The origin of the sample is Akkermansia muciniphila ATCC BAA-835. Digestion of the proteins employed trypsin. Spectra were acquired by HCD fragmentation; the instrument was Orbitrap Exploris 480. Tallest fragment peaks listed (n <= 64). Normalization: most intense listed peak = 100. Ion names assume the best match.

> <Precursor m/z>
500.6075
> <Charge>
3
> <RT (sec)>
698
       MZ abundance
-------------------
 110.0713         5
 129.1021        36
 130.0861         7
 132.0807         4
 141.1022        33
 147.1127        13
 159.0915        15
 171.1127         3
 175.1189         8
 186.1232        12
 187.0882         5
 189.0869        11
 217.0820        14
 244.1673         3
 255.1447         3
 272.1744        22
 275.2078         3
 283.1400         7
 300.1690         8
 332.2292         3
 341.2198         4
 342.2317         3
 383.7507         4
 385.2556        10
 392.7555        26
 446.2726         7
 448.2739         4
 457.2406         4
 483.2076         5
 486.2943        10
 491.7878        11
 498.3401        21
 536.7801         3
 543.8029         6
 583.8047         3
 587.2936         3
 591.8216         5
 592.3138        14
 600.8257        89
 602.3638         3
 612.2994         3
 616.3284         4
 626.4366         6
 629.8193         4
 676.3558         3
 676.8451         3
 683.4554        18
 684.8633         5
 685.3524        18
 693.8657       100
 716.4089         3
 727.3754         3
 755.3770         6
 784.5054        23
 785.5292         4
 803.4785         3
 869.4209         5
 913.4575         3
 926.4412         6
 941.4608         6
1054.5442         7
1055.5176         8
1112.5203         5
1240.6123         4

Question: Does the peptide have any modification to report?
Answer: The answer is no.

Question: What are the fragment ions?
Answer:
y1-H2O 129.1021
y1-NH3 130.0861
y1 147.1127
imm. W 159.0915
int GK 186.1232
a2 272.1744
y2 275.2078
b2 300.1690
y3 332.2292
y4 446.2726
y9(2+) 486.2943
y10(2+) 543.8029
y11-H2O(2+) 591.8216
y11-NH3(2+) 592.3138
y11(2+) 600.8257
y6 602.3638
y12-H2O(2+) 684.8633
y12(2+) 693.8657
y7 716.4089
b9 1054.5442

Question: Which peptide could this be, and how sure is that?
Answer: IWNDRVNGVNGKK (0.99)

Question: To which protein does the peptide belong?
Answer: DUF3313 domain-containing protein (Amuc_2147, B2UPS7), residues 63 to 75.